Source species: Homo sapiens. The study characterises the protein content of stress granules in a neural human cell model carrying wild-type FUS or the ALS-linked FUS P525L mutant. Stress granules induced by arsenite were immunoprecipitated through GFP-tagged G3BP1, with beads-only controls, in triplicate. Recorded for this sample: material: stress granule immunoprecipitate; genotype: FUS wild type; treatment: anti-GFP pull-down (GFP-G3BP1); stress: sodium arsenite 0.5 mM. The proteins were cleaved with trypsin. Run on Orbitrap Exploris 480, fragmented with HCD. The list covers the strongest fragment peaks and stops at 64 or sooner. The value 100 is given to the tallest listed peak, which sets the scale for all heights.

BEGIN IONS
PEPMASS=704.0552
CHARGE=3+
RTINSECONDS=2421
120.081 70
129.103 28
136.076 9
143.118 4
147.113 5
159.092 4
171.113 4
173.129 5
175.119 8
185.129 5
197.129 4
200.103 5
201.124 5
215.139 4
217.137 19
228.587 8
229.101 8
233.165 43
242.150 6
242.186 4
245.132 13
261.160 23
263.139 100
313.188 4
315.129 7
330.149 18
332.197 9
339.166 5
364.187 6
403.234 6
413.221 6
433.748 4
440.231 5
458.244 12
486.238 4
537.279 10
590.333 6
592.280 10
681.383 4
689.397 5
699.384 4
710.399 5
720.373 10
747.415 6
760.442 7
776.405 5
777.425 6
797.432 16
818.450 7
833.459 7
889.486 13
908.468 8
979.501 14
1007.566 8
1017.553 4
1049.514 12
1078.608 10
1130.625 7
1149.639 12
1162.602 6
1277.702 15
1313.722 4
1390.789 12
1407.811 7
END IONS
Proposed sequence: FLAAVAHSPLAAQLKPMTPF, 99%
PTMs: none; Monoisotopic mass: 2109.1445 Da; Explained intensity: 61%; Backbone bonds with an ion: 13 of 19; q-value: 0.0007; Protein match: Helicase MOV-10 (MOV10, Q9HCE1); Protein positions: 237-256; Species: Homo sapiens; Observed mass: 2109.144 Da; Cleavage: one end was not made by the enzyme; Order not shown by the fragments: F1-L2, V5-H7, P9-L10, P16-M17, P19-F20
Annotation: immonium F = 120.081 | int AV-28 = 143.118 | int AV = 171.113 | int LA = 185.129 | int AQ = 200.103 | int PM = 229.101 | a2 = 233.165 | int QL = 242.150 | int LK = 242.186 | b2 = 261.160 | y2 = 263.139 | int AQL = 313.188 | int PMT = 330.149 | b3 = 332.197 | y3 = 364.187 | b4 = 403.234 | int KPMT = 458.244 | y5 = 592.280 | b7 = 710.399 | y6 = 720.373 | b8 = 797.432 | y7 = 833.459 | b10 = 1007.566 | b11 = 1078.608 | b12 = 1149.639 | b13 = 1277.702 | y12 = 1313.722 | b14 = 1390.789